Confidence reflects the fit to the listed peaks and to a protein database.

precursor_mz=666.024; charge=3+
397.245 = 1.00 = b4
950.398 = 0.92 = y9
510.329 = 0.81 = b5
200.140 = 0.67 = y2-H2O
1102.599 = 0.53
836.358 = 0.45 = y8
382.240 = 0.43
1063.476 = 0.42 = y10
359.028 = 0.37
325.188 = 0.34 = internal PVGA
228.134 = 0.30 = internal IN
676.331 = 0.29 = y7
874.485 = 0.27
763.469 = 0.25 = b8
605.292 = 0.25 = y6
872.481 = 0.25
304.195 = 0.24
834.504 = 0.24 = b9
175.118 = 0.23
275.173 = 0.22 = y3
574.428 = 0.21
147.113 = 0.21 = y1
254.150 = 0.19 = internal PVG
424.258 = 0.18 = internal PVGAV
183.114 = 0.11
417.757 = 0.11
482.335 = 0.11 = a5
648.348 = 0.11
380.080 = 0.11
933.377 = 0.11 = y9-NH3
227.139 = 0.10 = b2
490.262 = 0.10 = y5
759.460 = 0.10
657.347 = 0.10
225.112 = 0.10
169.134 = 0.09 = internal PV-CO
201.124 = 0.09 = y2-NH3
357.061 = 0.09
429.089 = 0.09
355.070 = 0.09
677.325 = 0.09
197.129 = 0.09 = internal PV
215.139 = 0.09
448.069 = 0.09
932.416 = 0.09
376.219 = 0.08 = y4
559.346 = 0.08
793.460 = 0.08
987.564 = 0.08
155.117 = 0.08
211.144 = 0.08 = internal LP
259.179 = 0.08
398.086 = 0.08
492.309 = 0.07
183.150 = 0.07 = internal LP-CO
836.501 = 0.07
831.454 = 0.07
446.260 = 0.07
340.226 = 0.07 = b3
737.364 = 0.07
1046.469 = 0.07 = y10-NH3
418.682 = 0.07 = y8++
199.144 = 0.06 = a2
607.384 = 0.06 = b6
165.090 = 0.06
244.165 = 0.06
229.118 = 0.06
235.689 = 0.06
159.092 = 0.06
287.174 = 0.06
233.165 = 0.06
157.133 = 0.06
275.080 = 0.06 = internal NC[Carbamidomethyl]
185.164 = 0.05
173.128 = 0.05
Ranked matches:
1. [Delta:H(2)C(2)]-ISLGLPVGAVINC[Carbamidomethyl]ADNTGAK - high, 85%
Backbone bonds with an ion: 16 of 19; From protein: Large ribosomal subunit protein uL14 (RPL23, P62829); Species: Homo sapiens; Precursor neutral mass: 1995.050 Da; Residues the ladder does not order: I1-S2, V7-G8, G18-A19

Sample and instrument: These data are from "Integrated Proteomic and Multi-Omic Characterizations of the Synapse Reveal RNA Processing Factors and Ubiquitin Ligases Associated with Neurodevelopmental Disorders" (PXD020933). Organisms in this study: Homo sapiens and Mus musculus. Proteolytic enzyme: trypsin. Acquisition details: instrument Q Exactive, fragmentation HCD.